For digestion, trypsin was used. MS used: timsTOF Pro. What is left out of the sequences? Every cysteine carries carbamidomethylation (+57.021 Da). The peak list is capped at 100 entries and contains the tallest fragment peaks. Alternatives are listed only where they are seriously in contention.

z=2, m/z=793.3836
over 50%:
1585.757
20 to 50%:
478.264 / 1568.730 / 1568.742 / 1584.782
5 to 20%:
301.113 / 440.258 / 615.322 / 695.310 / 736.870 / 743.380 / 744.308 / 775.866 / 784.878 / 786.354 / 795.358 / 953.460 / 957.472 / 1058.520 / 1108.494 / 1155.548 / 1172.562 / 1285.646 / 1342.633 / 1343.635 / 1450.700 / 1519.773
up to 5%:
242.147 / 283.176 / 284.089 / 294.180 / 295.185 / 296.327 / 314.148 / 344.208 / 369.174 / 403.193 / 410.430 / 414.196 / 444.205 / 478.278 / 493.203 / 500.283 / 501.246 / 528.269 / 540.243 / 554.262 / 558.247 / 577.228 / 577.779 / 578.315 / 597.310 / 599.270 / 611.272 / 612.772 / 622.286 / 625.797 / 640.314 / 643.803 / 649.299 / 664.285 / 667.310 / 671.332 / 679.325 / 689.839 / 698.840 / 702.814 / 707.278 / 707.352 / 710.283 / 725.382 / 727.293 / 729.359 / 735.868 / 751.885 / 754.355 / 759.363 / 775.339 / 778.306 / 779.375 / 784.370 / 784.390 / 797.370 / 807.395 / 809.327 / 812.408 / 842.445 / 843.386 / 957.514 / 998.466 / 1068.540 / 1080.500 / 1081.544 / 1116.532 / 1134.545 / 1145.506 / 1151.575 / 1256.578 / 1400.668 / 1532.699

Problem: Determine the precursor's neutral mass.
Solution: 1584.753 Da, from (m/z − 1.00728) × 2.

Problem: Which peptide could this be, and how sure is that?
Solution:
#1 DGQLNTDVQHPSFK [99%]

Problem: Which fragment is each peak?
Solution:
- b3-NH3, 284.089
- y2, 294.180
- b3, 301.113
- b4, 414.196
- internal LNTD, 444.205
- y4, 478.264
- y10-H2O++, 577.779
- y5-H2O, 597.310
- b6-H2O, 611.272
- y5, 615.322
- y12-NH3++, 698.840
- y12++, 707.352
- b7-NH3, 727.293
- y13++, 735.868
- y6, 743.380
- b7, 744.308
- prec-H2O++, 784.370
- y7, 842.445
- b8, 843.386
- y8, 957.472
- y9, 1058.520
- a10, 1080.500
- b10, 1108.494
- y10-NH3, 1155.548
- y10, 1172.562
- y11, 1285.646
- prec, 1585.757